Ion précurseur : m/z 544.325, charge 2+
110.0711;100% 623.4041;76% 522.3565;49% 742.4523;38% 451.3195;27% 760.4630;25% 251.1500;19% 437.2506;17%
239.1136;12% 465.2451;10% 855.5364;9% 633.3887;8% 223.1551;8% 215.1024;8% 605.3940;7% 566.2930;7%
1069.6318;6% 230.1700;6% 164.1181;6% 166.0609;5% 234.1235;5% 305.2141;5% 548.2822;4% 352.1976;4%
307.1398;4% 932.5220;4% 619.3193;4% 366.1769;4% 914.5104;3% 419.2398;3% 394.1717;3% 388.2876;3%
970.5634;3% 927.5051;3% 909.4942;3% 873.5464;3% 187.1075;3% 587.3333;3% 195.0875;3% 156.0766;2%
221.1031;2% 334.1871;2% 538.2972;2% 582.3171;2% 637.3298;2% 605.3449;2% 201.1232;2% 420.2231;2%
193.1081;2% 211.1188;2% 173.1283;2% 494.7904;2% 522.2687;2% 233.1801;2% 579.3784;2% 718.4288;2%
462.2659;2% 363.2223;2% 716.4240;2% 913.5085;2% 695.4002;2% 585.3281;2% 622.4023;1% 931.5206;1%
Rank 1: VLDHTAK(+304.21)
Certainty: 0.70
Next best: VDLHTAK(+304.21) [0.30]
These differ by one swap of neighbours.
Fragment assignments, taking the likeliest candidate: 110.0711 [imm. H], 623.4041 [y3], 522.3565 [y2], 742.4523 [y4-H2O], 451.3195 [y1], 760.4630 [y4], 437.2506 [a4], 239.1136 [int(HT)], 465.2451 [b4], 605.3940 [y3-H2O], 566.2930 [b5], 305.2141 [cleaved tag], 548.2822 [b5-H2O], 619.3193 [b6-H2O], 366.1769 [int(LDH)], 970.5634 [y6-H2O], 221.1031 [int(HT-H2O)], 538.2972 [a5], 637.3298 [b6], 211.1188 [int(HT-CO)], 494.7904 [y6^2]

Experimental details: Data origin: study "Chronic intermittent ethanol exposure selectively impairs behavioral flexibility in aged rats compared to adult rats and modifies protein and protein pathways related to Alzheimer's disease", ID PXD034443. Sample species: Rattus norvegicus. Recorded for this sample: material: hippocampus; time: young adult (8 weeks old at start); tmt mix: ethanol gavage and water gavage rats; fraction: 22. The proteins had been digested by trypsin. The instrument in this experiment was Q Exactive HF.